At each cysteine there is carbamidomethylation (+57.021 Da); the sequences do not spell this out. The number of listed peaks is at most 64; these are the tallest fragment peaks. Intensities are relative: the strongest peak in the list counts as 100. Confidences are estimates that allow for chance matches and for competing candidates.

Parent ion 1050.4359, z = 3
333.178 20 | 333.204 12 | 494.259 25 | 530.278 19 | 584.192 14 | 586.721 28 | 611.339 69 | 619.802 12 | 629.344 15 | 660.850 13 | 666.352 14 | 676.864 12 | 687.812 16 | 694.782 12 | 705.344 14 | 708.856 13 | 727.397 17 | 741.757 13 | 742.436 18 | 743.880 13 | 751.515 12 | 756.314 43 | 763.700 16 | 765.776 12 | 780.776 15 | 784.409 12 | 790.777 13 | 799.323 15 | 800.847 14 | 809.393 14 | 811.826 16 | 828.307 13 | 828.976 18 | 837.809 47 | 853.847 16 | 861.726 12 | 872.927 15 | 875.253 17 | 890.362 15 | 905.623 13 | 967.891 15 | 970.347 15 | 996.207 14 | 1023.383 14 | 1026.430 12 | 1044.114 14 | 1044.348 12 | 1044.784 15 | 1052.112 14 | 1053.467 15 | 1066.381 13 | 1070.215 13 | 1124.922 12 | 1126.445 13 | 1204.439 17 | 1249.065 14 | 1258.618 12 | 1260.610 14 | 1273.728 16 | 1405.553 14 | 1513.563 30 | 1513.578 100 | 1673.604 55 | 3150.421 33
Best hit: ELVSTVLCSDGVSECPDETTCCETSEGK
Est. probability: 0.90
Close rivals: none found
Modified residues: only the fixed ones | Theoretical neutral mass: 3148.2829 Da | Mass error: +1.0 ppm | Backbone bonds with an ion: 10 of 27 | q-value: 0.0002 | Neutral mass: 3148.286 Da | Residues whose order the peaks leave open: E1-T5, C8-D10, G11-V12, S13-E14, P16-E18, C21-S25, E26-K28
Peak annotations:
333.178 20 y3 | 333.204 12 ? | 494.259 25 ? | 530.278 19 b5 | 584.192 14 ? | 586.721 28 y10^2+ | 611.339 69 b6-H2O | 619.802 12 ? | 629.344 15 b6 | 660.850 13 ? | 666.352 14 ? | 676.864 12 ? | 687.812 16 ? | 694.782 12 ? | 705.344 14 ? | 708.856 13 ? | 727.397 17 ? | 741.757 13 ? | 742.436 18 b7 | 743.880 13 ? | 751.515 12 ? | 756.314 43 ? | 763.700 16 ? | 765.776 12 ? | 780.776 15 ? | 784.409 12 ? | 790.777 13 ? | 799.323 15 ? | 800.847 14 ? | 809.393 14 ? | 811.826 16 ? | 828.307 13 y14-H2O^2+ | 828.976 18 ? | 837.809 47 ? | 853.847 16 ? | 861.726 12 ? | 872.927 15 ? | 875.253 17 ? | 890.362 15 ? | 905.623 13 ? | 967.891 15 ? | 970.347 15 y8 | 996.207 14 ? | 1023.383 14 y18^2+ | 1026.430 12 ? | 1044.114 14 ? | 1044.348 12 ? | 1044.784 15 ? | 1052.112 14 ? | 1053.467 15 ? | 1066.381 13 ? | 1070.215 13 ? | 1124.922 12 ? | 1126.445 13 ? | 1204.439 17 y21^2+ | 1249.065 14 ? | 1258.618 12 ? | 1260.610 14 b12 | 1273.728 16 ? | 1405.553 14 ? | 1513.563 30 ? | 1513.578 100 y13 | 1673.604 55 y14 | 3150.421 33 ?

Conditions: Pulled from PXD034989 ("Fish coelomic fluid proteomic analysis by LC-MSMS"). The protease used was trypsin. Mass spectrometer used: timsTOF Pro.